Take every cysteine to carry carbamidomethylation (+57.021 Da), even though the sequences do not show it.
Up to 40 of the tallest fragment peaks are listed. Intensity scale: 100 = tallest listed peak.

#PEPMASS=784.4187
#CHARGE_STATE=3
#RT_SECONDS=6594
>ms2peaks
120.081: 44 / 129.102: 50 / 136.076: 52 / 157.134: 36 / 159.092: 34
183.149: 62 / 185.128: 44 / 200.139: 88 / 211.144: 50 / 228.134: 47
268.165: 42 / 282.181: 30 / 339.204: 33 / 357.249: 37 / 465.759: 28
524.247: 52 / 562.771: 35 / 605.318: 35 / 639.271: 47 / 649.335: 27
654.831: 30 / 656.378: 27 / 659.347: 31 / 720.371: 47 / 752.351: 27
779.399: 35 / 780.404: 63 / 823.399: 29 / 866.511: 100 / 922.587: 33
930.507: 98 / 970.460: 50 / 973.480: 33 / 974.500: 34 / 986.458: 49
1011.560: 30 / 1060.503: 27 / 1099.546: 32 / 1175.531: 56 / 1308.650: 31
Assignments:
866.511 → y10-CH4SO
930.507 → y10
200.139 → y2-H2O
183.149 → a2
136.076 → imm Y
211.144 → b2
129.102 → y1-H2O
970.460 → b9
720.371 → y8
228.134 → internal AVG
268.165 → internal PGI
562.771 → b11++
339.204 → internal PGIA
1308.650 → b13
282.181 → internal AIP
654.831 → b13++
465.759 → y10++
649.335 → y7
Top hit: LPVGYSDHTPGIAIPLAAVGM(+15.99)GAK 90%
Precursor error: -0.5 ppm; Share of listed intensity explained: 52%; Cleavages seen: 7 of 23; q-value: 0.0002; Organism: Helicobacter cinaedi; Neutral mass: 2350.234 Da; Residues the ladder does not order: L1-P2, V3-T9, P10-G11, I12-A13, P15-L16, A18-K24

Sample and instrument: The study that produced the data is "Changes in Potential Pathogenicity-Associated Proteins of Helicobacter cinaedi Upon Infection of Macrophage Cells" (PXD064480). Source organism: Helicobacter cinaedi CCUG 18818 = ATCC BAA-847. Protein cleavage by trypsin. For these measurements the instrument was Q Exactive HF.